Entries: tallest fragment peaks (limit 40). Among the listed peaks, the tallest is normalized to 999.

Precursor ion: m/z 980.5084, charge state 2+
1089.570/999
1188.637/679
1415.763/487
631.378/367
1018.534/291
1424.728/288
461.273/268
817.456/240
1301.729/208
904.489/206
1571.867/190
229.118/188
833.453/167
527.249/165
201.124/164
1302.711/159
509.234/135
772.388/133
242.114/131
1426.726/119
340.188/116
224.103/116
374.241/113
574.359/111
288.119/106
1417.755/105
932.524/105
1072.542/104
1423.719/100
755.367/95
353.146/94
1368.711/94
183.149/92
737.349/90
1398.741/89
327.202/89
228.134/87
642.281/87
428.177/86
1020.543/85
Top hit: GTTEGVNLVANSWGLSNLK
Match confidence: 0.99
Alternative assignments: -
Mods: none
Precursor error: -2.0 ppm
Bonds covered: 12 of 18
Source protein: Cysteine desulfurase (B9G79_17370, A0A1Z3NCM2)
Protein's organism: Bdellovibrio bacteriovorus
Measured neutral mass: 1959.002 Da
Residues whose order the peaks leave open: G1-E4, G5-V6, N17-K19
Identified fragments: y10 1089.570 | y11 1188.637 | y13 1415.763 | y6 631.378 | y9 1018.534 | y4 461.273 | y7 817.456 | y12 1301.729 | y8 904.489 | y15 1571.867 | b6-H2O 527.249 | int(LS) 201.124 | b8 772.388 | b3-H2O 242.114 | y3 374.241 | y5 574.359 | int(TEG) 288.119 | y10-NH3 1072.542 | b8-NH3 755.367 | y13-NH3 1398.741 | int(VNL) 327.202 | int(NL) 228.134 | b7-NH3 642.281 | b5-H2O 428.177

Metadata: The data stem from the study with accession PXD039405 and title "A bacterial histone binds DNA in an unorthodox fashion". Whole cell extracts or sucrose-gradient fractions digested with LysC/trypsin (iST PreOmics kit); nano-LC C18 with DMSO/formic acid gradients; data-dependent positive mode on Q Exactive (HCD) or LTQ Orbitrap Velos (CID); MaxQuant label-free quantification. Conditions of this sample: organism: Bdellovibrio bacteriovorus; material: cells; extract: whole cell extract; method: Q Exactive, HCD, 120 min gradient. Digest: trypsin. Fragmentation = HCD.